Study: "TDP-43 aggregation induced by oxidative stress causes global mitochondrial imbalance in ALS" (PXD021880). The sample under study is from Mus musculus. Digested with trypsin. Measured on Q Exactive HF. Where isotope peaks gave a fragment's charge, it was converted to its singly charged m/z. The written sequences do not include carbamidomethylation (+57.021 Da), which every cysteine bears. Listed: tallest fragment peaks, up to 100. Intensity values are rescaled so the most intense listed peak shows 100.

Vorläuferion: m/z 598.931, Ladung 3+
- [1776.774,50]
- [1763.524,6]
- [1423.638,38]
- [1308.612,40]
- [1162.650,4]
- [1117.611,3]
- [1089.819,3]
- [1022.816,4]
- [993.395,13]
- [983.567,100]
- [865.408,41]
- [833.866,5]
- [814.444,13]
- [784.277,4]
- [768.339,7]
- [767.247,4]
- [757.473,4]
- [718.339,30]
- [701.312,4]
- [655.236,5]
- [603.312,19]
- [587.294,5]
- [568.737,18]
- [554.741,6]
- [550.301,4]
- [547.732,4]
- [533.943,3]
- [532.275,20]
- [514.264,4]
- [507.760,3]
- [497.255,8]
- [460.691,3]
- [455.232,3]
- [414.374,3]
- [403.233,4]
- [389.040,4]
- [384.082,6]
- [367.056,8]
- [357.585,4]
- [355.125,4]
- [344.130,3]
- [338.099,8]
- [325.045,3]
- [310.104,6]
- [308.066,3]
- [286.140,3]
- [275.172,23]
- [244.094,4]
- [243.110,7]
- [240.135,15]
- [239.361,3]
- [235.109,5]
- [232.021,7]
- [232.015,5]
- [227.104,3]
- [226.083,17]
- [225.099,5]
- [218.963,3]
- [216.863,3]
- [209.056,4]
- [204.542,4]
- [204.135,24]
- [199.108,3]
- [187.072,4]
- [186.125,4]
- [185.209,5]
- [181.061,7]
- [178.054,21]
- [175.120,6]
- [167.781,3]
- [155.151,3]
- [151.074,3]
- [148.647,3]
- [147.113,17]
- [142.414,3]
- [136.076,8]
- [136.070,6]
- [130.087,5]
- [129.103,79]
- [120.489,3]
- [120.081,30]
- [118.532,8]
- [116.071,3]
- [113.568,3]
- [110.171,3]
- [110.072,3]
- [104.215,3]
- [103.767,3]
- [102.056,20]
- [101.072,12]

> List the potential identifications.
QNEDGEEKFDAEQAGK
Estimated probability: 99%

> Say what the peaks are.
101.072 is a1, 102.056 is imm E, 120.081 is imm F, 129.103 is y1-H2O, 130.087 is y1-NH3, 147.113 is y1, 186.125 is y2-H2O, 204.135 is y2, 225.099 is b2-H2O, 226.083 is b2-NH3, 243.110 is b2, 275.172 is y3, 355.125 is b3-NH3, 403.233 is y4, 497.255 is y9^2, 514.264 is y5-H2O, 532.275 is y5, 603.312 is y6, 655.236 is b6-H2O, 701.312 is y7-NH3, 718.339 is y7, 784.277 is b7-H2O, 833.866 is y15^2, 865.408 is y8, 1308.612 is y12, 1423.638 is y13

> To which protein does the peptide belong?
ATP-dependent RNA helicase DDX24 (Ddx24, Q9ESV0), residues 353 to 368.

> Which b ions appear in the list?
b2.

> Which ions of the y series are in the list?
y1, y2, y3, y4, y5, y6, y7, y8, y9, y12, y13 and y15.

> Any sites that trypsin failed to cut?
No cut occurred after K8, so the count is 1.